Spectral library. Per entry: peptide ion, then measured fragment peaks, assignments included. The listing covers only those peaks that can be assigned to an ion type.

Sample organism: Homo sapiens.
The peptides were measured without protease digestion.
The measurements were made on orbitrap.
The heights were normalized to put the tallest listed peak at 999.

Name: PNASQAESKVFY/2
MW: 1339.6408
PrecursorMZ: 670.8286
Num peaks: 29
101.07 96 immonium Q
102.06 52 immonium E
120.08 807 immonium F
136.08 828 immonium Y
182.08 414 y(1)
184.11 91 a(2)
212.10 999 b(2)
216.10 95 int SQ
216.13 253 int SK
283.14 441 b(3)
329.15 468 y(2)
345.17 53 int ESK
352.16 61 b(4)-H2O
370.17 63 b(4)
462.27 51 int SKVF
480.22 59 b(5)-H2O
497.75 140 b(10)-H2O++
498.24 149 b(5)
506.76 74 b(10)++
552.24 51 b(6)-NH3
569.26 97 b(6)
626.32 67 y(5)-NH3
643.34 203 y(5)
698.31 154 b(7)
785.34 91 b(8)
843.43 75 y(7)
913.44 226 b(9)
994.50 232 b(10)-H2O
1012.51 153 b(10)
Assignment confidence: confident, 99%

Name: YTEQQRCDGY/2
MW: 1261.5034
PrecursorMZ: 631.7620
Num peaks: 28
101.07 45 immonium Q
102.06 40 immonium E
136.08 999 immonium Y
182.08 159 y(1)
203.10 34 int TE-CO
213.09 12 int TE-H2O
231.10 30 int TE
237.12 427 a(2)
240.10 52 int EQ-H2O
247.11 188 b(2)-H2O
258.11 21 int EQ
265.12 175 b(2)
336.12 10 y(3)-H2O
376.15 66 b(3)-H2O
503.20 14 int QRCD
613.24 144 y(5)
723.29 25 y(6)-H2O
724.27 50 y(6)-NH3
741.30 253 y(6)
806.38 13 b(6)
851.35 26 y(7)-H2O
852.33 89 y(7)-NH3
869.36 398 y(7)
998.40 696 y(8)
1064.41 20 b(9)-NH3
1081.44 65 b(9)
1082.43 81 y(9)-NH3
1099.45 353 y(9)
Assignment confidence: confident, 99%

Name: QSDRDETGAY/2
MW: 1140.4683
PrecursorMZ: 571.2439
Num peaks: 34
84.04 107 immonium E-H2O
88.04 15 immonium D
101.07 115 a(1)
102.06 53 immonium E
112.09 11 immonium R-NH3
129.07 45 int GA
136.08 556 immonium Y
159.08 41 int TG
182.08 999 y(1)
188.10 14 a(2)
216.10 16 b(2)
230.11 29 int TGA
253.12 153 y(2)
310.14 12 y(3)
470.20 22 b(4)-NH3
562.74 30 prec-NH3++
584.24 20 b(5)-H2O
585.22 73 b(5)-NH3
602.25 19 b(5)
703.31 19 a(6)
714.27 67 b(6)-NH3
731.29 95 b(6)
814.32 22 b(7)-H2O
815.32 22 b(7)-NH3
832.34 76 b(7)
871.36 153 b(8)-H2O
872.34 293 b(8)-NH3
889.37 251 b(8)
926.37 26 y(8)
932.41 241 a(9)
942.39 79 b(9)-H2O
943.38 185 b(9)-NH3
960.41 167 b(9)
1013.41 28 y(9)
Assignment confidence: confident, 99%

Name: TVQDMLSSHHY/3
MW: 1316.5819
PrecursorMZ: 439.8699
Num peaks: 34
101.07 205 immonium Q
104.05 134 immonium M
110.07 448 immonium H
136.08 72 immonium Y
173.13 999 a(2)
182.08 36 y(1)
183.11 12 b(2)-H2O
201.12 140 b(2)
216.10 13 int QD-CO
219.08 46 int DM-CO
228.14 15 int VQ
244.09 164 int QD
247.08 35 int DM
275.13 38 int HH
301.13 45 y(2)-H2O
312.13 45 int SSH
319.14 324 y(2)
343.16 16 int VQD
362.16 22 int SHH
375.13 48 int QDM
425.22 14 int LSSH
444.21 61 b(4)
449.19 82 int SSHH
456.20 58 y(3)
543.23 63 y(4)
550.24 41 y(9)-H2O++
550.73 28 y(9)-NH3++
557.24 14 b(5)-H2O
612.25 26 y(5)-H2O
630.26 370 y(5)
743.35 117 y(6)
874.39 64 y(7)
989.41 43 y(8)
1317.58 188 prec
Assignment confidence: confident, 99%